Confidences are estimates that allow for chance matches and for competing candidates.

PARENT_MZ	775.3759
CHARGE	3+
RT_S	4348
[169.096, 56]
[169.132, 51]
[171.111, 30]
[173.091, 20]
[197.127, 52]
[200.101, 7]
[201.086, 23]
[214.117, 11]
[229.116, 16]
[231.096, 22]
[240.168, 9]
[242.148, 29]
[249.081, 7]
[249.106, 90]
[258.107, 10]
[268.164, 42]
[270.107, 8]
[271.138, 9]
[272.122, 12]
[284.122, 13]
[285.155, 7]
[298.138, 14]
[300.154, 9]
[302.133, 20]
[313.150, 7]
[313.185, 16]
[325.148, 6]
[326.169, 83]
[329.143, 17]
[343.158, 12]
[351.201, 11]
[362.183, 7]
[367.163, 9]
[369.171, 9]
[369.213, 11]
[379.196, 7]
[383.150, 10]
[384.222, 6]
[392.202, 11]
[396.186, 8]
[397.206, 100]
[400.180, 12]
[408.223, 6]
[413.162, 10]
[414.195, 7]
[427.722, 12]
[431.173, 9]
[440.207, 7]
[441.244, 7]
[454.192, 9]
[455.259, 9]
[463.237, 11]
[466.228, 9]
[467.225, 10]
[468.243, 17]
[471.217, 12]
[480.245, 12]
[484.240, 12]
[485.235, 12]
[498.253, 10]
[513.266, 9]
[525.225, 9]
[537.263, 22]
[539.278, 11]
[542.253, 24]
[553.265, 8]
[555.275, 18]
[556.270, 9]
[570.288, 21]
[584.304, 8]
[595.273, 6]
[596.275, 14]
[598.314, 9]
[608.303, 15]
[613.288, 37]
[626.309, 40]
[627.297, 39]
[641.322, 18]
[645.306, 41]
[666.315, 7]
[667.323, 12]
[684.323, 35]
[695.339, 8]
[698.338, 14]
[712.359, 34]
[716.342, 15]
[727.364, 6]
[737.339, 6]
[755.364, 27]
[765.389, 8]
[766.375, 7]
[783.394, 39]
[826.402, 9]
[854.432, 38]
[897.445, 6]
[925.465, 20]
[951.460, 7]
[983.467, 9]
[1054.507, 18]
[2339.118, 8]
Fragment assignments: y2 (249.106), y6 (645.306), y7 (716.342), b2 (171.111), b3 (242.148), b4 (313.185), b5 (441.244), b6 (570.288), b7 (641.322), b8 (712.359), b9 (783.394), b10 (854.432), b11 (925.465), b12 (1054.507), y2-H2O (231.096), y3-H2O (302.133), y4-H2O (431.173), y6-H2O (627.297), y7-H2O (698.338), b8-NH3 (695.339), b9-H2O (765.389), b9-NH3 (766.375), AAA internal (214.117), PAV internal (268.164), AAQ internal (271.138), EAA internal (272.122), AAAA internal (285.155), AEP internal (298.138), AVE internal (300.154), PVE internal (326.169), AQE internal (329.143), EAAA internal (343.158), EPAV internal (397.206), AAQE internal (400.180), PAVES internal (484.240), PVEAT internal (498.253), PAVESA internal (555.275)
Likeliest peptide: AVAAQEAAAAAEPAVESAAPVEATE (prob. 99%)
Formula: C98H158N26O39
Error: -5.2 ppm
Explained intensity: 51%
From protein: Uncharacterized protein (NITMOv2_4300, A0A0K2GJ63)
Protein positions: 66-90
Protein's organism: Nitrospira moscoviensis

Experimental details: Source species: Nitrospira moscoviensis. Recorded for this sample: run type: fraction series; strain: M-1; genome: NZ_CP011801.1; material: cells; medium: NOB mineral salts medium with nitrite; setting: membrane bioreactor, steady state; extract: soluble protein fraction, high pH reversed-phase fractionated; fraction: high pH fraction 1. The proteins underwent trypsin digestion. Acquired on Q Exactive.